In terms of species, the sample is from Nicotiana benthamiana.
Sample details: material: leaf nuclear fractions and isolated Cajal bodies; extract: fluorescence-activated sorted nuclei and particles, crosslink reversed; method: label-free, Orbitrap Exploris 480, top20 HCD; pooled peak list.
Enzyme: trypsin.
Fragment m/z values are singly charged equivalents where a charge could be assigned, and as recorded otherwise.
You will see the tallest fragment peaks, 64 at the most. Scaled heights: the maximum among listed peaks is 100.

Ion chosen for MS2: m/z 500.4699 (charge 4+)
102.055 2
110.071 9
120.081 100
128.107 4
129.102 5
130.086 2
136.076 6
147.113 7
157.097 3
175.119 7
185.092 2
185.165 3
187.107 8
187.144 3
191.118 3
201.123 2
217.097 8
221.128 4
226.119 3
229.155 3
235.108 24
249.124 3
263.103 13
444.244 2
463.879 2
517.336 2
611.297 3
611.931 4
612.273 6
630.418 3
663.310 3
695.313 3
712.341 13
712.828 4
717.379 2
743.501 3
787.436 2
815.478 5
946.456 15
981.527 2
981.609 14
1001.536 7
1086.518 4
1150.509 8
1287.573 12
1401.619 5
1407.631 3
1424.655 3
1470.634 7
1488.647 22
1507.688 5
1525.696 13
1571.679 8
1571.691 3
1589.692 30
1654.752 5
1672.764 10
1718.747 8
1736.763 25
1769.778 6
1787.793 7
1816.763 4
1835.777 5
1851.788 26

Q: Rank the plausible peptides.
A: FDFTSNHGM[Oxidation]PHTC[Carbamidomethyl]IYR
Certainty: near certain
Also possible: nothing close

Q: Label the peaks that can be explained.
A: {"imm. H": 110.071, "imm. F": 120.081, "imm. Y": 136.076, "y1": 175.119, "internal FT-CO": 221.128, "a2": 235.108, "internal FT": 249.124, "b2": 263.103, "y4": 611.297, "y5-NH3": 695.313, "y5": 712.341, "y7": 946.456, "y9-CH4SO": 1086.518, "y9": 1150.509, "y10": 1287.573, "y11": 1401.619, "y12-CH4SO": 1424.655, "y12-H2O": 1470.634, "y12": 1488.647, "y13-CH4SO": 1525.696, "y13-H2O": 1571.679, "y13": 1589.692, "y14-CH4SO": 1672.764, "y14-H2O": 1718.747, "y14": 1736.763, "y15-CH4SO": 1787.793, "y15": 1851.788}